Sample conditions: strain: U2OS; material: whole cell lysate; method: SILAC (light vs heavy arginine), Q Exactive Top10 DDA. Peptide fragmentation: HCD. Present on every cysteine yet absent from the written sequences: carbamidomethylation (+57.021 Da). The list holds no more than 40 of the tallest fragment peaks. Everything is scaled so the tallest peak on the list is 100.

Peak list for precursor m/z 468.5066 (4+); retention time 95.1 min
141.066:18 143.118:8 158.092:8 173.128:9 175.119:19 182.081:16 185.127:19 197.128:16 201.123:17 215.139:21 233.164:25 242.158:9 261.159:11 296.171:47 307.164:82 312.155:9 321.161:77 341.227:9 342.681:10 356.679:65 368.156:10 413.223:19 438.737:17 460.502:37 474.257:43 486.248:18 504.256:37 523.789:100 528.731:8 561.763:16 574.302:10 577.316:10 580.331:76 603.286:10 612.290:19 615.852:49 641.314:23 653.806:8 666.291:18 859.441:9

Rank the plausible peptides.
{"RPYSHALVAGIDRYPR": "99%"}

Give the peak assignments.
y1 175.12, y4++ 296.17, y7++ 438.74, y8++ 474.26, y9++ 523.79, y10++ 580.33, y11++ 615.85, b4 504.26, b5 641.31, b5++ 321.16, b6++ 356.68, b7++ 413.22, y1-NH3 158.09, y7-NH3 859.44, b4-H2O 486.25, b5-H2O++ 312.16, int AL 185.13

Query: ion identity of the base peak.
m/z 523.789 = y9++; the last 9 residues (VAGIDRYPR), charge 2+.

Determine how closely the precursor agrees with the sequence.
The calculated m/z equals 468.5063; accordingly, the error equals +0.6 ppm.

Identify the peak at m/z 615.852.
That's y11++ at m/z 615.852, in other words the last 11 residues (ALVAGIDRYPR), charge 2+.

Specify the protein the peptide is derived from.
Large ribosomal subunit protein eL27 (RPL27, P61353), residues 36 to 51.